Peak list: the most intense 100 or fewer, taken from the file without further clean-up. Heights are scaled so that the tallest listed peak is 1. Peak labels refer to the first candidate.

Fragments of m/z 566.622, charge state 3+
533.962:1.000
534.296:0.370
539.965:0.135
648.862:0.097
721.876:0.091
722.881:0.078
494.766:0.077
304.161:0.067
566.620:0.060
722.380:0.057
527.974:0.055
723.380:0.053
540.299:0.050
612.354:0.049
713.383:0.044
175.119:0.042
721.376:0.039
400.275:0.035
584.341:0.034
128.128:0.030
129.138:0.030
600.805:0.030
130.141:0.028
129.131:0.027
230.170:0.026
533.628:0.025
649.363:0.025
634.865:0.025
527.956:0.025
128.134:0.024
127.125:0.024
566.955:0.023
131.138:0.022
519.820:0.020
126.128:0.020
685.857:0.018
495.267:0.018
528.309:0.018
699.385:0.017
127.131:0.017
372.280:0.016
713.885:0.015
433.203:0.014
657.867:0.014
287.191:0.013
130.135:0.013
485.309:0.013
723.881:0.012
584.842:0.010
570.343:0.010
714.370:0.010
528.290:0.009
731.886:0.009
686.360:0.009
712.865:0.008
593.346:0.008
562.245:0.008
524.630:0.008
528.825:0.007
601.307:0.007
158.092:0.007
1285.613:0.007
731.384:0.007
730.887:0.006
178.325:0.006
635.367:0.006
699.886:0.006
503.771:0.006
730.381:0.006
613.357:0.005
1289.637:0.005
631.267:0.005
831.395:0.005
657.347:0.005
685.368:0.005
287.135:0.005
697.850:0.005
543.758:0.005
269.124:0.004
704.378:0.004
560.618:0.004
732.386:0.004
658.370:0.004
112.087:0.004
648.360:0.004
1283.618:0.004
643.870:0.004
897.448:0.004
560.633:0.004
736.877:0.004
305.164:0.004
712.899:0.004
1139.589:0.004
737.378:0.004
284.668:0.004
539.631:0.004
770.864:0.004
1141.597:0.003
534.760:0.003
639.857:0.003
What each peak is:
m/z 112.087: Imm-R-NH3
m/z 126.128: reporter ion
m/z 127.125: reporter ion
m/z 127.131: reporter ion
m/z 128.128: reporter ion
m/z 128.134: reporter ion
m/z 129.131: reporter ion
m/z 129.138: reporter ion
m/z 130.135: reporter ion
m/z 130.141: reporter ion
m/z 131.138: reporter ion
m/z 158.092: y1-NH3
m/z 175.119: y1
m/z 230.170: cleaved tag
m/z 287.135: y2-NH3
m/z 287.191: b1
m/z 304.161: y2
m/z 305.164: y2 iso1
m/z 372.280: a2
m/z 400.275: b2
m/z 433.203: y3
m/z 485.309: b5++
m/z 494.766: y6-H3PO4++
m/z 495.267: y6-H3PO4++ iso1
m/z 519.820: b6-H3PO4++
m/z 533.962: parent-H3PO4+++
m/z 534.296: parent-H3PO4+++ iso1
m/z 543.758: y6++
m/z 560.618: parent-H2O+++
m/z 562.245: y4
m/z 566.620: parent+++
m/z 566.955: parent+++ iso1
m/z 570.343: int. PDK(tmt)
m/z 584.341: b7-H3PO4++
m/z 584.842: b7-H3PO4++ iso1
m/z 600.805: y8-H3PO4++
m/z 601.307: y8-H3PO4++ iso1
m/z 612.354: b4
m/z 613.357: b4 iso1
m/z 631.267: y5-H3PO4
m/z 648.862: b8-H3PO4++
m/z 649.363: b8-H3PO4++ iso1
m/z 657.347: y9-H3PO4++
m/z 697.850: b8++
m/z 713.383: b9-H3PO4++
m/z 713.885: b9-H3PO4++ iso1
Peptide call: (tmt)-GLPDK(tmt)S(ph)EEER
Assignment confidence: 0.99
Elemental formula: C63[13C]8H119N16[15N]2O27P; Calculated monoisotopic mass: 1696.8439 Da; Bond coverage: 8 of 9; From protein: Voltage-dependent L-type calcium channel subunit alpha-1S (Cacna1s, Q02789); Location: 689-698; Protein's organism: Mus musculus; Residues the ladder does not order: P3-D4

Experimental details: Species of origin: Mus musculus. Sample details: strain: C57BL/6J; material: quadriceps muscle; extract: TiO2 phosphopeptide enrichment (acetyl-lysine flow-through); sex: female; mixed groups: young, aged, aged + Corylin, pooled reference. For digestion, trypsin was used. Data were collected on Orbitrap Fusion Lumos.